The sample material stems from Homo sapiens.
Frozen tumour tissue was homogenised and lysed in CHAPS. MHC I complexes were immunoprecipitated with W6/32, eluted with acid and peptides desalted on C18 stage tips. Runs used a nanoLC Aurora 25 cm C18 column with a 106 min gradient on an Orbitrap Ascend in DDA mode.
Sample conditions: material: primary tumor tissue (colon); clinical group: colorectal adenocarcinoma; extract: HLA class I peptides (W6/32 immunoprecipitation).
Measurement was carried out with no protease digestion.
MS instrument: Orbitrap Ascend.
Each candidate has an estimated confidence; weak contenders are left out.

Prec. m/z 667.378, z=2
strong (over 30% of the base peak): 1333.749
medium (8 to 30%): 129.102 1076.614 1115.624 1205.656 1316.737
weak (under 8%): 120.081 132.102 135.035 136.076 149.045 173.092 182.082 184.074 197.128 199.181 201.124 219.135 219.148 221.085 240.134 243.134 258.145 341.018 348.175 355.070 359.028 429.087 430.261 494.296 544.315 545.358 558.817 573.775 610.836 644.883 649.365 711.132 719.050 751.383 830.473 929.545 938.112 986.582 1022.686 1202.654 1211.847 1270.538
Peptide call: KEFVQRVVESL - 99%
Modifications: none | Formula: C60H100N16O18 | Monoisotopic mass: 1332.7402 Da | Intensity explained: 68% | Bonds covered: 7 of 10 | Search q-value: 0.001 | Protein: Collagen alpha-3(VI) chain (COL6A3, P12111) | Protein's organism: Homo sapiens | Residues the ladder does not order: Q5-V8
Ions assigned: 1333.749 p; 1076.614 y9; 1205.656 y10; 1115.624 b9; 1202.654 b10; 830.473 y7; 120.081 immonium F; 929.545 y8; 240.134 b2-H2O; 219.135 y2; 986.582 b8; 201.124 y2-H2O; 132.102 y1; 348.175 y3; 258.145 b2